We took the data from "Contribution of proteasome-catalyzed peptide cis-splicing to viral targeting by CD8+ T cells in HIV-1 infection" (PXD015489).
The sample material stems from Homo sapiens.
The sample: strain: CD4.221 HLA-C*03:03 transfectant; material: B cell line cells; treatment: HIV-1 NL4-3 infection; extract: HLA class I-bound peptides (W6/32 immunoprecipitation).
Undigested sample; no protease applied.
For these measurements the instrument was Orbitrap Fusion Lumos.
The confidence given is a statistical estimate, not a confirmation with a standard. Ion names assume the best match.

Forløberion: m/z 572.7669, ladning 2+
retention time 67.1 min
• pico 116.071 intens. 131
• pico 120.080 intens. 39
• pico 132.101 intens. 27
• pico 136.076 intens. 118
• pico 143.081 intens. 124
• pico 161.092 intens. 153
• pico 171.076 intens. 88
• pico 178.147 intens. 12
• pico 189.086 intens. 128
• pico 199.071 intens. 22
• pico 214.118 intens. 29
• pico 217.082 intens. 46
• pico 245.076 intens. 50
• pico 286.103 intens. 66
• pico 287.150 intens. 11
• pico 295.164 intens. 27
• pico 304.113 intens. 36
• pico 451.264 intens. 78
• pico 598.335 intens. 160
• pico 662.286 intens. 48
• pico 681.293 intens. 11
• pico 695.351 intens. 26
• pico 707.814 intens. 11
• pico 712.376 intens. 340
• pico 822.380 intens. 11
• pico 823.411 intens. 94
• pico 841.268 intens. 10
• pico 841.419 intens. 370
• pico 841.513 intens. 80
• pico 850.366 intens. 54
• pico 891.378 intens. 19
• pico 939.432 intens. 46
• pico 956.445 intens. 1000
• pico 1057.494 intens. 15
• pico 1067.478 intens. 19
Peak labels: 120.08 immonium F | 132.10 y1 | 136.08 immonium Y | 161.09 a2 | 171.08 b2-H2O | 189.09 b2 | 199.07 internal-TD-H2O | 217.08 internal-TD | 245.08 internal-DE | 286.10 b3-H2O | 295.16 y2 | 304.11 b3 | 451.26 y3 | 598.34 y4 | 695.35 y5-NH3 | 712.38 y5 | 823.41 y6-H2O | 841.42 y6 | 850.37 b7 | 956.45 y7 | 1057.49 y8
Peptide matches: {"STDENFRYL": "confident, 99%"}
Mods: none
Elemental formula: C50H73N13O18
Monoisotopic mass: 1143.5197 Da
Precursor error: -0.4 ppm
Intensity explained: 84%
Bonds covered: 8 of 8
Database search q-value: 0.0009
Protein's organism: Homo sapiens
Observed mass: 1143.519 Da